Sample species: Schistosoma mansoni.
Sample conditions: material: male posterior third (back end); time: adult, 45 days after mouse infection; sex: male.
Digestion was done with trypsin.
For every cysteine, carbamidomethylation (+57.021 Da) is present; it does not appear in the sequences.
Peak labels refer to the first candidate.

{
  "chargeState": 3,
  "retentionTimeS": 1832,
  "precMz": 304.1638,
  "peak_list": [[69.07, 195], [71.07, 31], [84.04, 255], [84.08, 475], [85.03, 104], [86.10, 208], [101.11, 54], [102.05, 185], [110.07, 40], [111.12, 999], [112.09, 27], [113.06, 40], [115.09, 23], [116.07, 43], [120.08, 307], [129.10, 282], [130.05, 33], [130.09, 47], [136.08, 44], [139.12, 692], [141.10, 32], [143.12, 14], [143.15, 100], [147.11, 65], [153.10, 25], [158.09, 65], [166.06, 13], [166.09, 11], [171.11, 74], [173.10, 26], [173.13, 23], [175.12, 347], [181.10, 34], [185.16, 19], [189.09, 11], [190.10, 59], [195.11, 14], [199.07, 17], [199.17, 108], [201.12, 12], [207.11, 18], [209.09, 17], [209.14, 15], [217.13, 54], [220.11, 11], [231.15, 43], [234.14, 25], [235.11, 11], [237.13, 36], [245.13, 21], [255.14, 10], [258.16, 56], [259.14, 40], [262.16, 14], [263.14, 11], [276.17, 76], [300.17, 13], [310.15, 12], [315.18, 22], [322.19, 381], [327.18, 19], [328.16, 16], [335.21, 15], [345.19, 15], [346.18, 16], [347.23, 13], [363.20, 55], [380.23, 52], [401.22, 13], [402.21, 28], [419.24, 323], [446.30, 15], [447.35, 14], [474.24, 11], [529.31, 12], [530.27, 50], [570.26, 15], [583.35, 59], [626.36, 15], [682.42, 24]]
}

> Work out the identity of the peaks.
y1 +R (175.12); y2 +F (322.19); y3 +P (419.24); b2 +KF (276.17); b3 +S (363.20); y1-NH3 (158.09); y3-NH3 (402.21); y4-H2O (530.27); b2-H2O (258.16); b2-NH3 (259.14); b3-H2O (345.19); b3-NH3 (346.18); b4-H2O (474.24); a1 (101.11); a3 (335.21); immonium E-H2O (84.04); immonium K-NH3 (84.08); immonium E (102.05); immonium R-NH3 (112.09); immonium F (120.08)

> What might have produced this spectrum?
KFSEPFR
Estimated probability: 99%